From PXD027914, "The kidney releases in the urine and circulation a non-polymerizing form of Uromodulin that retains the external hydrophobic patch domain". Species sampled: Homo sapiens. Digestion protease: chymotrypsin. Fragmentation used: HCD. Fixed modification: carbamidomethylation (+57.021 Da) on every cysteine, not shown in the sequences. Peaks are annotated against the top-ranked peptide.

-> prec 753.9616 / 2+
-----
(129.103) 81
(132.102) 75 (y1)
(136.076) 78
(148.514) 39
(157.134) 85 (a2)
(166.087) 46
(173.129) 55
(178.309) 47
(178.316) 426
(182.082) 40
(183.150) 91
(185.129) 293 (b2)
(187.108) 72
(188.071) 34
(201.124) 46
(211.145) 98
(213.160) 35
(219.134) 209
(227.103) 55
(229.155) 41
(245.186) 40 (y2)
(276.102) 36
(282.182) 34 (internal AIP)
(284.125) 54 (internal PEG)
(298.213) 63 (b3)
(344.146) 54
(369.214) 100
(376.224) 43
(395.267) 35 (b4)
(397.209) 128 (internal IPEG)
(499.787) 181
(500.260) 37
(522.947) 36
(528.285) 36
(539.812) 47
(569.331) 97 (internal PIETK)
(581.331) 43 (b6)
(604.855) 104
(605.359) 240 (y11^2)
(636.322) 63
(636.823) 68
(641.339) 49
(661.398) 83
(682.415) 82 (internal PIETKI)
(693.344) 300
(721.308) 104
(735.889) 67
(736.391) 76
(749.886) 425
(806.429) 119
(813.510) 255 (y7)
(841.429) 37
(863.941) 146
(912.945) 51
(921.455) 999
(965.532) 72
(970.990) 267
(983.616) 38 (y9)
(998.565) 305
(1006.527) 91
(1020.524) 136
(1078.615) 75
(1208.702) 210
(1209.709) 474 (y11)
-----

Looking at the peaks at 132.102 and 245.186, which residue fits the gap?
gap=113.084; residue=leucine or isoleucine (L/I); residue mass=113.084

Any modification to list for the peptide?
The answer is no.

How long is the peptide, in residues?
14 amino acid residues.

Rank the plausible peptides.
IAIPEGIPIETKIL - 99%

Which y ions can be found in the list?
y1, y2, y7, y9 and y11.

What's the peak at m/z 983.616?
At m/z 983.616: y9, corresponding to the last 9 residues (GIPIETKIL), charge 1+.

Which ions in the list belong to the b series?
b2, b3, b4 and b6.